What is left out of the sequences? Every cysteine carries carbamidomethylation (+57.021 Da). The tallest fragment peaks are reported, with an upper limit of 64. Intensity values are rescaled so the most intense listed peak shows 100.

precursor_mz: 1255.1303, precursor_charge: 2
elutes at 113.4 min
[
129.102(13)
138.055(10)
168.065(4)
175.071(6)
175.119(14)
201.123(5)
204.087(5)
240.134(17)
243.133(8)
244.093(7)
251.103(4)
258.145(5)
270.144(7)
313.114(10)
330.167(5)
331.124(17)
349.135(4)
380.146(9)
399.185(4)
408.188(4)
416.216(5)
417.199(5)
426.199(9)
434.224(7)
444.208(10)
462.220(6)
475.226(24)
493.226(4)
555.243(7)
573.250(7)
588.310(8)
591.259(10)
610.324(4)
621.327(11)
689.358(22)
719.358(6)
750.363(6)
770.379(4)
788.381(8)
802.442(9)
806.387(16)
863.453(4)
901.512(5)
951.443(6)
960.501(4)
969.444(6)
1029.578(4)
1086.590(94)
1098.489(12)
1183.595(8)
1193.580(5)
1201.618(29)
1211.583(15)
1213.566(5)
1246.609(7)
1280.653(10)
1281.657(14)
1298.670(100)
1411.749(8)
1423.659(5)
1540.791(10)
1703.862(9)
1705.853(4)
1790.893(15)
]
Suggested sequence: SSSSLEKSYELPDGQVITIGNER - 99%
Modified residues: none | Calculated monoisotopic mass: 2508.2344 Da | Observed mass: 2508.246 Da
Ion assignments: 1298.670 -> y12; 1086.590 -> y10; 1201.618 -> y11; 475.226 -> y4; 689.358 -> y6; 331.124 -> b4-H2O; 240.134 -> EK-H2O internal; 806.387 -> b8; 1790.893 -> y16; 1211.583 -> b11; 1281.657 -> y12-H2O isotope; 175.119 -> y1; 1098.489 -> b10; 1280.653 -> y12-H2O; 444.208 -> b5-H2O; 1540.791 -> y14; 591.259 -> b6; 802.442 -> y7; 1703.862 -> y15; 380.146 -> SYE internal; 1411.749 -> y13; 588.310 -> y5; 243.133 -> LE internal; 788.381 -> b8-H2O; 573.250 -> b6-H2O; 1246.609 -> precursor-NH3^2+; 434.224 -> a5; 244.093 -> b3-H2O; 175.071 -> b2; 969.444 -> b9; 951.443 -> b9-H2O; 462.220 -> b5; 719.358 -> b7; 417.199 -> SSLE internal; 901.512 -> y8; 330.167 -> SLE internal; 1423.659 -> b13; 201.123 -> SL internal; 258.145 -> EK internal; 1193.580 -> b11-H2O; 349.135 -> b4; 493.226 -> SYEL internal; 610.324 -> PDGQVI internal; 1029.578 -> y9; 251.103 -> SY internal

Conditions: The sample was sourced from Homo sapiens. Sample conditions: material: breast tumour tissue (FFPE) spiked with super-SILAC mix. Precursor fragmentation: HCD.